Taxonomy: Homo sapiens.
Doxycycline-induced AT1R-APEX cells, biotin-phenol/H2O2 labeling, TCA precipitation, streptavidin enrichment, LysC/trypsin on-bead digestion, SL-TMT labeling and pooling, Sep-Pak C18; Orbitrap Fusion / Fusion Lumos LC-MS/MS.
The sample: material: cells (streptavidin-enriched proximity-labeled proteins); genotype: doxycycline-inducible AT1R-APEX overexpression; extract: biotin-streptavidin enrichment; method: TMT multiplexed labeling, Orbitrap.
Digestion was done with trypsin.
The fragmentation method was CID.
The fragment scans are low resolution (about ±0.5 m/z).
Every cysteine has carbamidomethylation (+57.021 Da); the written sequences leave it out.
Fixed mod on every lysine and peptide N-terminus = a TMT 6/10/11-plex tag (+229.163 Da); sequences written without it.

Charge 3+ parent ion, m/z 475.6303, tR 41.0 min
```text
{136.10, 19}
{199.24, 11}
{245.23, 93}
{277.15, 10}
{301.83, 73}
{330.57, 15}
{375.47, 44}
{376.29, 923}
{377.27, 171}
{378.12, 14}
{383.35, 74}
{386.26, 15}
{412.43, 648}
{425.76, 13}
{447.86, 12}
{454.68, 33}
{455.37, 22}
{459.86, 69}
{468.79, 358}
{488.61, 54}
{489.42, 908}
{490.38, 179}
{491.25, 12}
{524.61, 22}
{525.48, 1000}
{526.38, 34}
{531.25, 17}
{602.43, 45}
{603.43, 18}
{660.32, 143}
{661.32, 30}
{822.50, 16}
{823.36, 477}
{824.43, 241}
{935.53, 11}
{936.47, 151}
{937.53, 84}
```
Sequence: TTVEYLIK (99%)
Modifications: only the fixed ones | Chemical formula: C61[13C]8H115N11[15N]2O18 | Calculated mass: 1423.8692 Da | Mass error: -0.1 ppm | Intensity explained: 94% | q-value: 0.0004 | Protein match: Acetyl-CoA carboxylase 1 (ACACA, Q13085) | Residues: 589-596 | Protein's organism: Homo sapiens | Measured neutral mass: 1423.869 Da | Stretches of unproven order: T1-E4
Annotated peaks:
245.23	y2^2
301.83	y3^2
376.29	y1
377.27	y1+i
383.35	y4^2
412.43	b5^2
459.86	b6-H2O^2
468.79	b6^2
489.42	y2
490.38	y2+i
525.48	b7^2
602.43	y3
603.43	y3+i
660.32	b4
661.32	b4+i
823.36	b5
824.43	b5+i
936.47	b6
937.53	b6+i